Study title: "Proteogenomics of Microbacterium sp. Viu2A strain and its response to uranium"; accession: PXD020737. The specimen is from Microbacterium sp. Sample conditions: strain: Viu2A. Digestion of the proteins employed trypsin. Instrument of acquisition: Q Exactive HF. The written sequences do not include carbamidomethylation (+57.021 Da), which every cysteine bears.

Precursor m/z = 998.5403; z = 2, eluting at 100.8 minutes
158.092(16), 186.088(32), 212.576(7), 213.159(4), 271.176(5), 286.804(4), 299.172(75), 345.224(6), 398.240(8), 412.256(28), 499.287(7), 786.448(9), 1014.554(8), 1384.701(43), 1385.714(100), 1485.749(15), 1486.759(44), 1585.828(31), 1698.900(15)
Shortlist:
  NAIIVTPSADLDLAAADVAR: very likely
Molecular formula: C86H146N24O30
Monoisotopic mass: 1995.0637 Da
Backbone bonds with an ion: 8 of 19
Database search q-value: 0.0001
Observed mass: 1995.066 Da
Stretches of unproven order: N1-A2, P7-D10, L11-D12, L13-D17, V18-R20
Annotation:
345.224  y3
786.448  y8
1014.554  y10
1384.701  y14
1485.749  y15
186.088  b2
299.172  b3
412.256  b4
158.092  a2
271.176  a3
213.159  IV internal